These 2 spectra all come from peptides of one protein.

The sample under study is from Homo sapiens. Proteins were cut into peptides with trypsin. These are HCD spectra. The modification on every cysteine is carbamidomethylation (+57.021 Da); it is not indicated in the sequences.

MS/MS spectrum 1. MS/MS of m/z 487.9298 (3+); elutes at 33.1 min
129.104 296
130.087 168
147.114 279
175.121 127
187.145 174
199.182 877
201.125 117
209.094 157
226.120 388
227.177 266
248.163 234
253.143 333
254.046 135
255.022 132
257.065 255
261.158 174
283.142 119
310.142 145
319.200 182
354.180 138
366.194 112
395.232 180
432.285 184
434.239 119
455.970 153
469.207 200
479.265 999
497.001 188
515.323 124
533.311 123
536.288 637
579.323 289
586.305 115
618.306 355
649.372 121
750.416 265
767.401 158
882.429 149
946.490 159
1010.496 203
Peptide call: IIPQGADSTM[+15.9949]LATK (almost certain, 99%)
Marked peaks: y1-H2O at 129.104 | y1-NH3 at 130.087 | y1 at 147.114 | a2 at 199.182 | b2 at 227.177 | y2 at 248.163 | int PQG at 283.142 | y3 at 319.200 | int PQGA at 354.180 | y4 at 432.285 | int PQGAD at 469.207 | y5-CH4SO at 515.323 | y5 at 579.323 | y12-CH4SO(2+) at 586.305 | y12(2+) at 618.306 | y7 at 767.401 | y8 at 882.429 | y10-CH4SO at 946.490 | y10 at 1010.496

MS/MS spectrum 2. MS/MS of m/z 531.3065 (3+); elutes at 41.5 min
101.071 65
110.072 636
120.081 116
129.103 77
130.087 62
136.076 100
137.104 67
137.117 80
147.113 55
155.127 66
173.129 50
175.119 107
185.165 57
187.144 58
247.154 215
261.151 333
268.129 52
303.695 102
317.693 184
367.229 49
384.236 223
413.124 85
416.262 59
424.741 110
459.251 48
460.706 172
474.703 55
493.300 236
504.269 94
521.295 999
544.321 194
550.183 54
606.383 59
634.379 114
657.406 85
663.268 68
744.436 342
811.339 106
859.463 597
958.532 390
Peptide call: RLNHLVDSLQQLR (almost certain, 99%)
Marked peaks: immonium Q at 101.071 | immonium H at 110.072 | y1 at 175.119 | b4(2+) at 261.151 | b5(2+) at 317.693 | b6(2+) at 367.229 | b3 at 384.236 | y3 at 416.262 | b7(2+) at 424.741 | b8-H2O(2+) at 459.251 | a4 at 493.300 | b4-NH3 at 504.269 | b4 at 521.295 | y4 at 544.321 | a5 at 606.383 | b5 at 634.379 | y5 at 657.406 | y6 at 744.436 | y7 at 859.463 | y8 at 958.532

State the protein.
Nuclear pore complex protein Nup214 (NUP214, P35658).